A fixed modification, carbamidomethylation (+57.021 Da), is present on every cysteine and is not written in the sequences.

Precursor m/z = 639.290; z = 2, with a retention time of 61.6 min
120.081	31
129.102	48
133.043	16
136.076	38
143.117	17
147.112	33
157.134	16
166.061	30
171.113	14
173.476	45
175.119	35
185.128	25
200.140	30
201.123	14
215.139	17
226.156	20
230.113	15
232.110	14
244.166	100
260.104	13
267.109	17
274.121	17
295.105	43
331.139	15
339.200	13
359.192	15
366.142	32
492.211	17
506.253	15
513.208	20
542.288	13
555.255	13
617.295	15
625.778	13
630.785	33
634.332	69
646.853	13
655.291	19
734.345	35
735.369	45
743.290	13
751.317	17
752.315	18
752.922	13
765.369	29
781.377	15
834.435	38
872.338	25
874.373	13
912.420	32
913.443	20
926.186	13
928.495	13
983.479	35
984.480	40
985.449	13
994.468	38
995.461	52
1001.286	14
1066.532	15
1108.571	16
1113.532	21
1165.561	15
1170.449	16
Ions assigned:
m/z 120.081: Imm-F
m/z 166.061: b1
m/z 175.119: y1
m/z 267.109: a2
m/z 295.105: b2
m/z 366.142: b3
m/z 513.208: b4
m/z 630.785: precursor-NH3++
m/z 634.332: y6
m/z 765.369: y7
m/z 983.479: y9
m/z 984.480: y9 isotope
Rank 1: (+27.99)-HEAFMPFSAGR (0.75)

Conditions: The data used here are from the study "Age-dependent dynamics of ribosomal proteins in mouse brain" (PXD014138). Source species: Mus musculus. Sample conditions: strain: CD-1 IGS. Digestion of the proteins employed trypsin. Which instrument? Orbitrap Fusion.